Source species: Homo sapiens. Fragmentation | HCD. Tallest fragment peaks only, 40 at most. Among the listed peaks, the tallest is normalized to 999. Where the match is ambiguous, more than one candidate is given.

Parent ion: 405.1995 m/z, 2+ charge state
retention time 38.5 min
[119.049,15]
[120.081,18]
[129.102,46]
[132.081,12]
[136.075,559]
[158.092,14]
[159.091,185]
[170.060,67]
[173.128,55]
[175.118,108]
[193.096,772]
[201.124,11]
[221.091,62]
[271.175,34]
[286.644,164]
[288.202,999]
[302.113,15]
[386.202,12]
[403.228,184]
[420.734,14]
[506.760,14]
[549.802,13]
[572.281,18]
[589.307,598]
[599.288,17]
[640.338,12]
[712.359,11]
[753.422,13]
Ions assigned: 136.075 = Y immonium, 158.092 = y1-NH3, 159.091 = W immonium, 175.118 = y1, 193.096 = a2, 221.091 = b2, 271.175 = y2-NH3, 286.644 = y4-NH3^2, 288.202 = y2, 302.113 = WN(+0.98) internal, 386.202 = y3-NH3, 403.228 = y3, 572.281 = y4-NH3, 589.307 = y4
Sequence: GYWN(+0.98)IR
Posterior probability: 0.98
Other candidates: nothing close
Modifications: deamidation on N4; Elemental formula: C38H52N10O10; Explained intensity: 92%; Backbone bonds with an ion: 4 of 5; Protein match: Glutathione S-transferase Mu 2 (GSTM2, P28161); Protein positions: 6-11; Protein's organism: Homo sapiens; Measured neutral mass: 808.384 Da